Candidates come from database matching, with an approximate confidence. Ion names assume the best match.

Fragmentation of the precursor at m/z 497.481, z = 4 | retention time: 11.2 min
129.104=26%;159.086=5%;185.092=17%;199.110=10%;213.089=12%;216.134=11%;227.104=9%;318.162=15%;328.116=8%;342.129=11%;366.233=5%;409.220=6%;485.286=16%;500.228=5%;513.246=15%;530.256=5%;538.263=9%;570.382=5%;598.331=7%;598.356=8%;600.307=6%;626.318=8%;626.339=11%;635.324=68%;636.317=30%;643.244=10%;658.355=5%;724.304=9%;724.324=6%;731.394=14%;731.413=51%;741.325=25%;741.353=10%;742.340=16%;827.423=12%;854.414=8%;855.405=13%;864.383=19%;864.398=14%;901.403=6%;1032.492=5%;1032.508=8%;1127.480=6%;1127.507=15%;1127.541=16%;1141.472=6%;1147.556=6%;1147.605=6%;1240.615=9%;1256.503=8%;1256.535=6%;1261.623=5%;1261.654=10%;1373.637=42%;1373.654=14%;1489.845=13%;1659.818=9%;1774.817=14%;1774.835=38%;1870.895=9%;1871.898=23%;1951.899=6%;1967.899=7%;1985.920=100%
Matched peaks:
y6 731.413
y8 1032.508
y9 1147.556
y11 1373.637
y13+++ 530.256
y14 1659.818
y15 1774.817
y16 1871.898
b2 213.089
b3 328.116
b10 1141.472
b11 1256.503
y12-H2O++ 742.340
a2 185.092
internal PED 342.129
internal ERAK 485.286
internal PEDWD 643.244
Leading candidate: DPDASKPEDWDERAKID
Est. probability: 99%
Elemental formula: C84H127N23O33
Calculated monoisotopic mass: 1985.8967 Da
Bonds covered: 9 of 16
Precursor neutral mass: 1985.895 Da

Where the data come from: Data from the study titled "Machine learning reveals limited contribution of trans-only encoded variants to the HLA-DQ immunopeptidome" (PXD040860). The sample was sourced from Homo sapiens. The sample: run type: fraction series; strain: IHW09072; material: HLA-homozygous B lymphoblastoid cells; medium: RPMI with 15% fetal bovine serum and sodium pyruvate; extract: HLA-DQ-bound peptides (SPVL3 antibody affinity eluate); fraction: RP-HPLC fraction 18. These peptides were analyzed without prior protease digestion. MS/MS acquired on TripleTOF 5600.